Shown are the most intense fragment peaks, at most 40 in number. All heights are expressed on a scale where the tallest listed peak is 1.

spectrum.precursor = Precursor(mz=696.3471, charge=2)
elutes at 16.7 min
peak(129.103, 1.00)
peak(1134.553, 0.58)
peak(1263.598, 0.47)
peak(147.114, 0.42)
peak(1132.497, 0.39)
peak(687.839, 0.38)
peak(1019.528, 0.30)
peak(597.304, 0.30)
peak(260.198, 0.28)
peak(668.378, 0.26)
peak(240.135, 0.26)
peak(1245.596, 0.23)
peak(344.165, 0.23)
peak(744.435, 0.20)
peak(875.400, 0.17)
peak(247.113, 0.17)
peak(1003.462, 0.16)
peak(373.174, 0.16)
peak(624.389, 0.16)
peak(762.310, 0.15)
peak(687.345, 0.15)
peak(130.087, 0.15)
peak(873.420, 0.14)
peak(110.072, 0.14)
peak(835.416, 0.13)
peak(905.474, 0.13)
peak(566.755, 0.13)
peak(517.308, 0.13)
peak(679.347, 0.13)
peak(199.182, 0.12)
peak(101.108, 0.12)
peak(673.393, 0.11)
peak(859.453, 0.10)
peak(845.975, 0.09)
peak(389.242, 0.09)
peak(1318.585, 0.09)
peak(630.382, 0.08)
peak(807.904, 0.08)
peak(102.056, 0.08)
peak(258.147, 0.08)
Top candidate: KEDGSMNLQEIK (confidence 99%)
Modifications: none; Molecular formula: C57H98N16O22S; Calculated mass: 1390.6762 Da; Intensity explained: 72%; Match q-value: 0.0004; Protein match: Oxaloacetate decarboxylase, alpha subunit (SAMN02745219_01775, A0A1M6GL86); Location: 466-477; Observed mass: 1390.680 Da
Fragment ions: 147.114 (y1 +K); 260.198 (y2 +I); 389.242 (y3 +E); 517.308 (y4 +Q); 630.382 (y5 +L); 744.435 (y6 +N); 1019.528 (y9 +GSM); 1134.553 (y10 +D); 1263.598 (y11 +E); 258.147 (b2 +KE); 373.174 (b3 +D); 762.310 (b7); 875.400 (b8 +L); 1003.462 (b9 +Q); 1132.497 (b10 +E); 566.755 (b10 2+); 1245.596 (b11 +I); 129.103 (y1-H2O); 130.087 (y1-NH3); 240.135 (b2-H2O); 101.108 (a1); 687.345 (prec-H2O 2+); 687.839 (prec-NH3 2+); 102.056 (imm(E))

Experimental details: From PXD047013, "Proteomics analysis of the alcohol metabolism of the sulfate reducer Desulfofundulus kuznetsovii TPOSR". Sample from Desulfofundulus sp. TPOSR. Experimental condition: strain: TPOSR (DSM 110707); genome: GCF_011393055.1; material: cells; treatment: methanol (20 mM) as electron donor; time: mid-exponential phase. Digest: trypsin. Acquisition details: instrument Orbitrap Exploris 480, fragmentation HCD.